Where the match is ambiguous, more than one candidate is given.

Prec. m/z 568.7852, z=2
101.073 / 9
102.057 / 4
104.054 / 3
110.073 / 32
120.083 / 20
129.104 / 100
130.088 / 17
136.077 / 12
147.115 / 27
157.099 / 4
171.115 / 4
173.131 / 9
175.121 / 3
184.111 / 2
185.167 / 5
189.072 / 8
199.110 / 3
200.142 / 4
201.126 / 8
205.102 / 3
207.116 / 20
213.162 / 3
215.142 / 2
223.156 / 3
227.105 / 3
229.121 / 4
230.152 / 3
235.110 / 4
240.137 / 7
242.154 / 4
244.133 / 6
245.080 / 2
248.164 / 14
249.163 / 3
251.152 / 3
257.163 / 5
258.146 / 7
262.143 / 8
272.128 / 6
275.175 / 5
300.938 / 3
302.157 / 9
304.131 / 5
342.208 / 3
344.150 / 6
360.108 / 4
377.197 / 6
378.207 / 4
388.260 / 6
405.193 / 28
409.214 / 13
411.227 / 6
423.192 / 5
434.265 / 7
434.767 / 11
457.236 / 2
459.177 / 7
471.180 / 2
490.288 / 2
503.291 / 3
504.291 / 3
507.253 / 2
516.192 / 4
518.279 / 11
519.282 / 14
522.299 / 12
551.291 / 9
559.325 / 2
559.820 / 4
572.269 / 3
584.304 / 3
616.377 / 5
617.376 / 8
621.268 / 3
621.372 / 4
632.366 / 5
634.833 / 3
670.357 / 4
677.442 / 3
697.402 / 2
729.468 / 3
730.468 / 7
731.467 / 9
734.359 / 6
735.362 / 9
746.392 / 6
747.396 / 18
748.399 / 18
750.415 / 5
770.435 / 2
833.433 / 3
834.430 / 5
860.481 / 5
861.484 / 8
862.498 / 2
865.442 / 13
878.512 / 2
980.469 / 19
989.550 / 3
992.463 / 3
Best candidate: (cam)-VDDEVLFDK
Match confidence: fairly confident
Modified residues: carbamidomethylation on the N-terminus | Intensity explained: 37% | Source protein: Co-chaperonin GroES (groES, A0AB35G1H9) | Location: 60-68 | Protein's organism: Leuconostoc gelidum | Neutral mass: 1135.556 Da | Residues the ladder does not order: none
Identified fragments: 102.057 [imm E], 120.083 [imm F], 129.104 [a(1)], 130.088 [y(1)-NH3], 147.115 [y(1)], 157.099 [b(1)], 244.133 [a(2)], 262.143 [y(2)], 272.128 [b(2)], 342.208 [int. EVL], 344.150 [int. DEV], 360.108 [int. DDE], 409.214 [y(3)], 457.236 [int. DEVL], 459.177 [int. DDEV], 504.291 [y(4)-H2O], 522.299 [y(4)], 621.372 [y(5)], 750.415 [y(6)], 865.442 [y(7)], 980.469 [y(8)]

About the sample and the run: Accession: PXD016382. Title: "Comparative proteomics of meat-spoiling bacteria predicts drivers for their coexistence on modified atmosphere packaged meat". Recorded for this sample: material: bacterial cells; medium: meat simulation medium; time: exponential growth phase. The digesting enzyme was trypsin. Fragmentation: HCD; instrument: Q Exactive HF-X.